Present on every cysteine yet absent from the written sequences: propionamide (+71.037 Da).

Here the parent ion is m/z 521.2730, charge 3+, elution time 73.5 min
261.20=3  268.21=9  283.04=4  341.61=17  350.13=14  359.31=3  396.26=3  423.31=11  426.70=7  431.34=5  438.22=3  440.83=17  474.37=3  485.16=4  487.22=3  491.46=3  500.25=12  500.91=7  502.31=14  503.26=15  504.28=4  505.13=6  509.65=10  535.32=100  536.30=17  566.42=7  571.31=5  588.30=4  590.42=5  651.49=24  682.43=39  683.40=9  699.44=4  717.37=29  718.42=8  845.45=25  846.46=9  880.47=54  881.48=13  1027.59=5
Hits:
1. IFGLASQYFPSFGK (99%)
Mods: none | Formula: C77H108N16O19 | Monoisotopic mass: 1560.7977 Da | Precursor error: -0.3 ppm | Explained intensity: 80% | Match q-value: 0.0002 | Order taken from the database: I1-F2, G3-L4, S11-K14
Fragment annotation: b2 at 261.20, y5++ at 268.21, b7-H2O++ at 350.13, b7++ at 359.31, y7++ at 423.31, b4 at 431.34, y4 at 438.22, b8++ at 440.83, a5 at 474.37, y8++ at 487.22, b5 at 502.31, y5 at 535.32, y5 isotope at 536.30, y10++ at 566.42, b6-H2O at 571.31, y12++ at 651.49, y6 at 682.43, y6 isotope at 683.40, b7 at 717.37, b7 isotope at 718.42, y7 at 845.45, y7 isotope at 846.46, b8 at 880.47, b8 isotope at 881.48, b9 at 1027.59

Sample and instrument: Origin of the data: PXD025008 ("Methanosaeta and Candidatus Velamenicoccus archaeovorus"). Metaproteomics of a methanogenic limonene-degrading enrichment culture containing Methanosaeta and the Omnitrophica (OP3) epibiont Candidatus Velamenicoccus archaeovorus, to study its predatory metabolism. Two replicate cultures were split by differential centrifugation into three cell fractions (10kS cells, 100S aggregates, 100S cells), each separated by SDS-PAGE into 10 gel slices. Conditions of this sample: run type: fraction series; organism: Methanosaeta and Candidatus Velamenicoccus archaeovorus (enrichment culture); material: cells; medium: methanogenic medium with limonene as carbon source; extract: 10 000 S pellet (10kS cells); fraction: gel slice 04. Protein cleavage by trypsin. Precursors were fragmented using CID; instrument: LTQ Orbitrap Velos. MS2 resolution: low (0.5 m/z tolerance).